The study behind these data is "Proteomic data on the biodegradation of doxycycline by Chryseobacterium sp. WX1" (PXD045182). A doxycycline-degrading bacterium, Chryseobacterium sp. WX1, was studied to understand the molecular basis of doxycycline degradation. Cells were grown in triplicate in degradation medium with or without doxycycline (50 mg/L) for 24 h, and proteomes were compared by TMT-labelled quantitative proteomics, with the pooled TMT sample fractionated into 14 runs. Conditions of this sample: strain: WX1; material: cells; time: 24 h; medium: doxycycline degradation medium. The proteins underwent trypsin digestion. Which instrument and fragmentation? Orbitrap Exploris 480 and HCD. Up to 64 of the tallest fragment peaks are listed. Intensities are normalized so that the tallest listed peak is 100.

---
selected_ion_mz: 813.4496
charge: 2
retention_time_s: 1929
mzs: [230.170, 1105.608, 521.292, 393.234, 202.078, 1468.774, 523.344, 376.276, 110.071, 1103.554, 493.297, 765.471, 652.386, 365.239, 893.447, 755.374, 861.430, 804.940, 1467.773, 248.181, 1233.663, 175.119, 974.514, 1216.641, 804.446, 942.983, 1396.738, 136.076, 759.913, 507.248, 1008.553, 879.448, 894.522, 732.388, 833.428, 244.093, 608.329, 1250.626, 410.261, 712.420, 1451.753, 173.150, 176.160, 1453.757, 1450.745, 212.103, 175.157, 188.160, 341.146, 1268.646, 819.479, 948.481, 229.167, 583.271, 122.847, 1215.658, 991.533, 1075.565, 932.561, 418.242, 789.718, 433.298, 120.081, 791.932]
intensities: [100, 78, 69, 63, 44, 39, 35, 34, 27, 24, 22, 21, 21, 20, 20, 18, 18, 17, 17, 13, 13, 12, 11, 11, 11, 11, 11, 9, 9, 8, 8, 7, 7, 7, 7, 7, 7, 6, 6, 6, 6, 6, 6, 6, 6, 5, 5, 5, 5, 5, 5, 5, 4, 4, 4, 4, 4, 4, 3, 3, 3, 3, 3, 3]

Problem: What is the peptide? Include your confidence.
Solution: [TMT6plex]-YQPNELEFK[TMT6plex] (99%)

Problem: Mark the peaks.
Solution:
  120.081 imm. F
  136.076 imm. Y
  212.103 internal PN
  230.170 cleaved tag
  244.093 internal NE
  341.146 internal PNE
  365.239 a1
  376.276 y1
  393.234 b1
  493.297 a2
  521.292 b2
  523.344 y2
  583.271 internal PNELE
  608.329 y8-H2O^2+
  652.386 y3
  732.388 b4
  765.471 y4
  804.446 p-H2O^2+
  804.940 p-NH3^2+
  861.430 b5
  974.514 b6
  991.533 y6-NH3
  1008.553 y6
  1075.565 a7
  1103.554 b7
  1105.608 y7
  1215.658 y8-H2O
  1216.641 y8-NH3
  1233.663 y8
  1250.626 b8

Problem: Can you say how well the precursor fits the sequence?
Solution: Using the theoretical m/z of 813.4506, one obtains an error of -1.2 ppm.

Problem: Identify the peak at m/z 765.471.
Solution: m/z 765.471, ion y4, the last 4 residues (LEFK), charge 1+.